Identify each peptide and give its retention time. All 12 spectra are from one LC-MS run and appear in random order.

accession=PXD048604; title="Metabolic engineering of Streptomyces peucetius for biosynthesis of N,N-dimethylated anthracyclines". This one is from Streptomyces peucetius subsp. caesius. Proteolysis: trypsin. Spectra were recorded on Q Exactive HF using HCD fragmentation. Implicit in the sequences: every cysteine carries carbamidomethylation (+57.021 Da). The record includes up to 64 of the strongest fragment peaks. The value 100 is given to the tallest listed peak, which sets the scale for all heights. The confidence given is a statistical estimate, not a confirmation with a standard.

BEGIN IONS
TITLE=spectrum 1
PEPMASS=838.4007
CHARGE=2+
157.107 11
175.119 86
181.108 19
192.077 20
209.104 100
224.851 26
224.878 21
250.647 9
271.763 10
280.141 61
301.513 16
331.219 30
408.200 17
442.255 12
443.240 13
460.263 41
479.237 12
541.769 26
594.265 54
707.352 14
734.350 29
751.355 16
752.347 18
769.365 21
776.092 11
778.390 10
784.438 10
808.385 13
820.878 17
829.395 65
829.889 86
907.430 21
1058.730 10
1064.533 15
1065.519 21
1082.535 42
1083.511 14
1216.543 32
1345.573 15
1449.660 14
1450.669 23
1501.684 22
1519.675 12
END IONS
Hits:
1) AHAQADLAEHGDERR	confident, 99%
Annotation:
y1-H2O 157.107
y1 175.119
a2 181.108
b2 209.104
b3 280.141
y2 331.219
b4 408.200
y3-H2O 442.255
y3-NH3 443.240
y3 460.263
b5 479.237
y9^2 541.769
b6 594.265
b7 707.352
y13^2 734.350
b14^2 751.355
y6-NH3 752.347
y6 769.365
b8 778.390
p-H2O^2 829.395
p-NH3^2 829.889
b9 907.430
y9-H2O 1064.533
y9-NH3 1065.519
y9 1082.535
b11-H2O 1083.511
b12 1216.543
b13 1345.573
y13-NH3 1450.669
b14 1501.684
RT (min): 16.1

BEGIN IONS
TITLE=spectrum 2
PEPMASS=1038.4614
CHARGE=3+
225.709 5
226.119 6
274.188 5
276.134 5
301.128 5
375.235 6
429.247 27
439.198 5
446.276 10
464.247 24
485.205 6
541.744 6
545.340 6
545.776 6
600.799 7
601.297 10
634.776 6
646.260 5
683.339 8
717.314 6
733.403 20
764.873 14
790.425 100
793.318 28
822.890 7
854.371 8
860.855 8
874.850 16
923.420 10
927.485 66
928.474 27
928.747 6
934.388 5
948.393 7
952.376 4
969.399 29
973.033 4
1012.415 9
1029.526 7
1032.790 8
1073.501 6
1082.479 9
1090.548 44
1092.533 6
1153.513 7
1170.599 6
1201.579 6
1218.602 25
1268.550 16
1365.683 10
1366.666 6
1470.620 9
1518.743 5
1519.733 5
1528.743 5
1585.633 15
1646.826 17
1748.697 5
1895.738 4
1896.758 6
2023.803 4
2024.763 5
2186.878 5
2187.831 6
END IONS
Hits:
1) NTDTREHDIADSDDYFQYHGGMVATVR	confident, 99%
Annotation:
y2 274.188
internal FQ 276.134
internal YH 301.128
y3 375.235
y4-NH3 429.247
internal YFQ 439.198
y4 446.276
y9^2 464.247
b8^2 485.205
b9^2 541.744
y5 545.340
y10^2 545.776
y11-H2O^2 600.799
y11-NH3^2 601.297
b11^2 634.776
y12^2 683.339
b6 717.314
y7 733.403
y13^2 764.873
y8 790.425
b14^2 793.318
b7 854.371
b15^2 874.850
y16^2 923.420
y9 927.485
b16^2 948.393
b8-NH3 952.376
b8 969.399
b17^2 1012.415
p-NH3^3 1032.790
y10-NH3 1073.501
b9 1082.479
y10 1090.548
b10 1153.513
y11-NH3 1201.579
y11 1218.602
b11 1268.550
y12 1365.683
b13 1470.620
y13 1528.743
b14 1585.633
b15 1748.697
b16 1895.738
b17 2023.803
b18 2186.878
RT (min): 41.8

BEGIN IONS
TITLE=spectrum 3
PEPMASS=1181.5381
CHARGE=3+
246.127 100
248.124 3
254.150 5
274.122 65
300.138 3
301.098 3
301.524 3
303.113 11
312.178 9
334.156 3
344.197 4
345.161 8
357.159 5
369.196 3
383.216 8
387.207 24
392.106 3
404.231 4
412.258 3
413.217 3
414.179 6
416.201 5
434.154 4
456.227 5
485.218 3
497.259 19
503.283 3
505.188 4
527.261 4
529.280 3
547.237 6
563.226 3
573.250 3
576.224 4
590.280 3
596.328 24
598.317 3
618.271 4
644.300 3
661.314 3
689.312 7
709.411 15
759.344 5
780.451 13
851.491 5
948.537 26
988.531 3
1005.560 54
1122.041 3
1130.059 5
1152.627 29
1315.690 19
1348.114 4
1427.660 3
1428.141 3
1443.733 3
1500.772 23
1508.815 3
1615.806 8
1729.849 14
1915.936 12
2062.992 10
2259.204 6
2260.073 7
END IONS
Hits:
1) CILCAACTSSCPVFWNDGQYFGPAAIVNAHR	confident, 99%
Annotation:
a2 246.127
b2 274.122
internal CAA 303.113
y2 312.178
internal FW 334.156
internal PVF 344.197
internal LCA 345.161
internal CPV 357.159
b3-H2O 369.196
y3 383.216
b3 387.207
y4 497.259
y10^2 503.283
b4 547.237
internal FWND 563.226
a5 590.280
y5 596.328
b5 618.271
a6 661.314
b6 689.312
y6 709.411
internal PVFWND 759.344
y7 780.451
y8 851.491
y9 948.537
y10-NH3 988.531
y10 1005.560
y20^2 1130.059
y11 1152.627
y12 1315.690
y14 1500.772
y15 1615.806
y16 1729.849
y17 1915.936
y18 2062.992
RT (min): 63.8

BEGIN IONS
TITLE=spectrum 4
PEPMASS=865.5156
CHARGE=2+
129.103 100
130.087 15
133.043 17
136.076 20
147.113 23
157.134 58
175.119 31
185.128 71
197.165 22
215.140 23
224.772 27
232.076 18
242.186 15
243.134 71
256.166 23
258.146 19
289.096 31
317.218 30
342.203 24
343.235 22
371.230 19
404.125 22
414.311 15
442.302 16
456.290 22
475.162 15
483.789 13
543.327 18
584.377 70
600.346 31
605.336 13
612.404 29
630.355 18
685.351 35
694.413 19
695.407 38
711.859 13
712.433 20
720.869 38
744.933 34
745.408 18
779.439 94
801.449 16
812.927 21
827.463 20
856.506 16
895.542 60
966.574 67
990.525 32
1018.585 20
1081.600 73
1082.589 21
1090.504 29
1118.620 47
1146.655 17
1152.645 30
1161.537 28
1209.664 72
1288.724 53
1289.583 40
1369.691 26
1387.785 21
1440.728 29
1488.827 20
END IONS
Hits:
1) KITVGIKYDQPGLGLK	confident, 99%
Annotation:
y1-H2O 129.103
y1-NH3 130.087
Imm-Y 136.076
y1 147.113
b2 242.186
internal TVG 258.146
y3 317.218
b3 343.235
internal ITVG 371.230
b4 442.302
y6 584.377
b6 612.404
y7-NH3 695.407
y7 712.433
y14^2 744.933
y8 827.463
p-H2O^2 856.506
y9 990.525
b9 1018.585
y10 1118.620
b10 1146.655
y12 1288.724
y13 1387.785
y14 1488.827
Another precursor seems to contribute: IEVVGAATEDDAVEVGR (2+), giving y1 175.119, b2 243.134, b3 342.203, y6 630.355, y10 1090.504, y11 1161.537
RT (min): 40.3

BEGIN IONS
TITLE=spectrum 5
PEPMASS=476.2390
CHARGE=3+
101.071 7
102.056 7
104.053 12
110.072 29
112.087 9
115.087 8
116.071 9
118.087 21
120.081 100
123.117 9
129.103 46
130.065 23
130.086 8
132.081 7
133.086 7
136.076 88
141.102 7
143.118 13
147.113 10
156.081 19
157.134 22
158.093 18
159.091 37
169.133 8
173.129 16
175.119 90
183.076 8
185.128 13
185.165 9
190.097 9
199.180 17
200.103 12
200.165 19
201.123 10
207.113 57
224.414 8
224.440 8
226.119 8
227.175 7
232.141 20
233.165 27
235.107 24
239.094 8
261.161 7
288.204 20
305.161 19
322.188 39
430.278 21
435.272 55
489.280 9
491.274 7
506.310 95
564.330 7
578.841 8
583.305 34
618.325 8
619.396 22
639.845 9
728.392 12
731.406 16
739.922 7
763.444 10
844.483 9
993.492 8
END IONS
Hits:
1) AYAQDDGSLAIFR	confident, 99%
Annotation:
Imm-Q 101.071
Imm-R-NH3 112.087
Imm-F 120.081
Imm-Y 136.076
internal LA-CO 157.134
y1-NH3 158.093
internal SL-CO 173.129
y1 175.119
internal LA 185.128
internal AQ 200.103
internal SL 201.123
a2 207.113
internal IF-CO 233.165
b2 235.107
internal IF 261.161
y2-NH3 305.161
y2 322.188
y3 435.272
y4-NH3 489.280
y4 506.310
y5 619.396
y7 763.444
y9 993.492
RT (min): 48.1

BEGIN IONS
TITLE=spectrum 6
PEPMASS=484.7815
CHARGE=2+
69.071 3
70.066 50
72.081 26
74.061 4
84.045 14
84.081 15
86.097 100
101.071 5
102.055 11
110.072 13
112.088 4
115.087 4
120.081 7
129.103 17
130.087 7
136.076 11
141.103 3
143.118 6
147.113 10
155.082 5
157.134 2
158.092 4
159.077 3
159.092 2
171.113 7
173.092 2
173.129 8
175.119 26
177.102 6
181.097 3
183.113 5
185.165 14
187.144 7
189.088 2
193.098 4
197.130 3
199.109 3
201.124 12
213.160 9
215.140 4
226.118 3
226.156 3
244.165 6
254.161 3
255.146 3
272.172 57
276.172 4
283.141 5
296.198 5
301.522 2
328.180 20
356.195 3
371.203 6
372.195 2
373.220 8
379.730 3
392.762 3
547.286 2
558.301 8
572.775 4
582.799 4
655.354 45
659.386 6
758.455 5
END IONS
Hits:
1) LSIPGQPTR	fairly confident, 95%
Annotation:
Imm-P 70.066
Imm-T 74.061
Imm-Q-NH3 84.045
Imm-L/I 86.097
Imm-Q 101.071
Imm-R-NH3 112.088
internal PG 155.082
y1-NH3 158.092
internal PT-CO 171.113
a2 173.129
y1 175.119
internal PT-H2O 181.097
b2-H2O 183.113
internal PT 199.109
b2 201.124
internal QP 226.118
internal PGQ 283.141
b3-H2O 296.198
y6^2 328.180
y3-NH3 356.195
y3 373.220
y5 558.301
y6 655.354
RT (min): 32.3

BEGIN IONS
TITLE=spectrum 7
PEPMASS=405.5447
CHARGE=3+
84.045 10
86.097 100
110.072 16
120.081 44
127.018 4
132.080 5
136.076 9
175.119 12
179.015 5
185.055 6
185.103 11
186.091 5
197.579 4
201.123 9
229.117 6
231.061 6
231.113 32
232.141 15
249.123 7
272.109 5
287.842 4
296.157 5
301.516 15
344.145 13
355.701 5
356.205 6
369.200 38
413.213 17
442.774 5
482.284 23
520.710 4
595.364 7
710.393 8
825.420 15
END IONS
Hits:
1) EFIDDLLHGR	confident, 99%
Annotation:
Imm-E-H2O 84.045
Imm-L/I 86.097
Imm-H 110.072
Imm-F 120.081
y1 175.119
y3^2 185.103
internal ID-CO 201.123
internal ID 229.117
internal DD 231.061
y2 232.141
a2 249.123
internal IDD 344.145
y6^2 355.701
y3 369.200
y7^2 413.213
y4 482.284
y5 595.364
y6 710.393
y7 825.420
RT (min): 53.0

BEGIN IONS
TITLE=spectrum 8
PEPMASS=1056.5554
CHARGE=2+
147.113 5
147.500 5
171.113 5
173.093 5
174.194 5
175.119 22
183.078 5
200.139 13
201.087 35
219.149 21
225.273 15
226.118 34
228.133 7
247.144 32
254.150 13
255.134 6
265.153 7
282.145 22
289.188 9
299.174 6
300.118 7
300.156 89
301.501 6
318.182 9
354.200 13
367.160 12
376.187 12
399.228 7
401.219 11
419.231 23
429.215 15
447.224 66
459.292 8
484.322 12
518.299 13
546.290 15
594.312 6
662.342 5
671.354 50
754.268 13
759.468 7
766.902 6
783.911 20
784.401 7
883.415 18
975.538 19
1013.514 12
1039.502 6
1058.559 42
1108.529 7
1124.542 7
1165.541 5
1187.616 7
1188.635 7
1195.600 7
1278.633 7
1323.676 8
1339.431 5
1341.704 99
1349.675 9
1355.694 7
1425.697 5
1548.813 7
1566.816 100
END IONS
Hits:
1) EAVFVPQPGPDSETAKGIAAK	confident, 99%
Annotation:
y1 147.113
internal AV 171.113
a2 173.093
b2-H2O 183.078
y2-H2O 200.139
b2 201.087
internal VF-CO 219.149
internal PQ 226.118
internal VF 247.144
b3-H2O 282.145
y3 289.188
internal PDS 300.118
b3 300.156
internal AVF 318.182
internal PGPD 367.160
a4 419.231
b4-H2O 429.215
b4 447.224
y5 459.292
a5 518.299
b5 546.290
y12^2 594.312
y14-H2O^2 662.342
y14^2 671.354
y8 759.468
y16^2 783.911
y10 975.538
y12 1187.616
y14-H2O 1323.676
y14 1341.704
y16-H2O 1548.813
y16 1566.816
RT (min): 38.4

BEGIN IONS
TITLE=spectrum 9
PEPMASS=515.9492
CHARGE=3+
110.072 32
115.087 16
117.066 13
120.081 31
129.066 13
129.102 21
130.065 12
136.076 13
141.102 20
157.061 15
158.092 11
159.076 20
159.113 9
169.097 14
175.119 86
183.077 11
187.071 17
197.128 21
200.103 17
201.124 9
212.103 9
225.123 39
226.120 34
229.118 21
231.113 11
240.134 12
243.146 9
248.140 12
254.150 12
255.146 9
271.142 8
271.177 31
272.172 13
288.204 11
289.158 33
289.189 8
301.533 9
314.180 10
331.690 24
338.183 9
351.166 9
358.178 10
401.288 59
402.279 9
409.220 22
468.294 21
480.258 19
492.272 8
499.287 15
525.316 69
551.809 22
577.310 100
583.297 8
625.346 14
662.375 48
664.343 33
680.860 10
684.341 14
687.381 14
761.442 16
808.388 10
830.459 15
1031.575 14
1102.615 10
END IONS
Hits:
1) APQFAGGGVVHGPVPR	confident, 99%
Annotation:
Imm-H 110.072
Imm-F 120.081
a2 141.102
y1-NH3 158.092
b2 169.097
y1 175.119
internal GPV 254.150
y2-NH3 255.146
internal GGGV 271.142
y2 272.172
y6^2 331.690
y4 468.294
y15^3 492.272
y5 525.316
y12^2 551.809
y13^2 625.346
y6 662.375
y14-NH3^2 680.860
y7 761.442
y11 1031.575
y12 1102.615
RT (min): 34.6

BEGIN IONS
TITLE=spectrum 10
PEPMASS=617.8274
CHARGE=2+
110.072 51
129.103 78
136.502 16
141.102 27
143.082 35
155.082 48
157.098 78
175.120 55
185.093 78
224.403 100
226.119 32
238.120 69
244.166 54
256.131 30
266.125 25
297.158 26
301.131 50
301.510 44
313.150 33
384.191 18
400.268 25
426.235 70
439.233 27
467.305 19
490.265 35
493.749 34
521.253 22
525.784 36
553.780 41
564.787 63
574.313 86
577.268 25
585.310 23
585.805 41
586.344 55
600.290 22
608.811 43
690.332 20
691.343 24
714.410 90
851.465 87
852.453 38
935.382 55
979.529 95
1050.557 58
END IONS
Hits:
1) SPAGAHQWRPK	confident, 99%
Annotation:
Imm-H 110.072
y1-H2O 129.103
a2 157.098
b2 185.093
internal PAG 226.119
b3-H2O 238.120
y2 244.166
b3 256.131
internal HQ 266.125
internal PAGA 297.158
b4 313.150
b5 384.191
y3 400.268
y6^2 426.235
y8^2 490.265
b6 521.253
y9^2 525.784
y10^2 574.313
y4 586.344
p-H2O^2 608.811
y5 714.410
y6 851.465
y8 979.529
y9 1050.557
RT (min): 18.9

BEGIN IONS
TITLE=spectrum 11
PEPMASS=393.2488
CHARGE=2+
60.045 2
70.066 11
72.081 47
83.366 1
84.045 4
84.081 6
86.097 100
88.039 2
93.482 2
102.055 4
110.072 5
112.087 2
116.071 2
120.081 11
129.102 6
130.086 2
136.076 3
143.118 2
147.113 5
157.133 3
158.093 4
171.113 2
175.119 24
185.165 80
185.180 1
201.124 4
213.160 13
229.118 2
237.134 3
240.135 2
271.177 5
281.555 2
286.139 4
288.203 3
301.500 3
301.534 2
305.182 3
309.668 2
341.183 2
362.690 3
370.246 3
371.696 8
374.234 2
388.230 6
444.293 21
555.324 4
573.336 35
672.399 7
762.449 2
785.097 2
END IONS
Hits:
1) LVEGVLR	fairly confident, 95%
Annotation:
Imm-V 72.081
Imm-E-H2O 84.045
Imm-L/I 86.097
Imm-E 102.055
Imm-R-NH3 112.087
y1-NH3 158.093
y1 175.119
a2 185.165
internal VE-CO 201.124
b2 213.160
internal VE 229.118
y2-NH3 271.177
internal VEG 286.139
y2 288.203
y3-NH3 370.246
y4 444.293
y5-H2O 555.324
y5 573.336
y6 672.399
RT (min): 32.5

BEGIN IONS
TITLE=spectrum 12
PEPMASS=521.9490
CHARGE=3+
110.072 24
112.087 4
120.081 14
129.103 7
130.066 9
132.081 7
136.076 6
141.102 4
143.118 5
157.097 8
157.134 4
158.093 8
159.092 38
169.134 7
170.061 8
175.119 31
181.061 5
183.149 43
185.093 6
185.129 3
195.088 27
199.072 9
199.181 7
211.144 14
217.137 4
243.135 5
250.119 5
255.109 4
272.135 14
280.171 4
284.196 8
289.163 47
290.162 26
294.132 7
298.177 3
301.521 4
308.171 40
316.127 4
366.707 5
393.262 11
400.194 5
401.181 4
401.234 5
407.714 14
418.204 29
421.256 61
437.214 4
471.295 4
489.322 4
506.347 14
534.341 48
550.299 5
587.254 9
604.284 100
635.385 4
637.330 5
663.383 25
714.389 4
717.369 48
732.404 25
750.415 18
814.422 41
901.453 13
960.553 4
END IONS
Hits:
1) HGLLLESPLWENR	confident, 99%
Annotation:
Imm-H 110.072
Imm-R-NH3 112.087
internal SP-CO 157.097
y1-NH3 158.093
Imm-W 159.092
y1 175.119
internal PL-CO 183.149
internal SP 185.093
b2 195.088
internal PL 211.144
internal LE 243.135
y2-NH3 272.135
internal GLL 284.196
y2 289.163
b3-H2O 290.162
y4-NH3^2 294.132
internal SPL 298.177
b3 308.171
internal WE 316.127
b7-H2O^2 366.707
a4 393.262
y3-H2O 400.194
y3-NH3 401.181
y6^2 407.714
y3 418.204
b4 421.256
a5 506.347
b5 534.341
y4-NH3 587.254
y4 604.284
a6 635.385
b6 663.383
y5 717.369
b7-H2O 732.404
b7 750.415
y6 814.422
y7 901.453
b9 960.553
RT (min): 53.7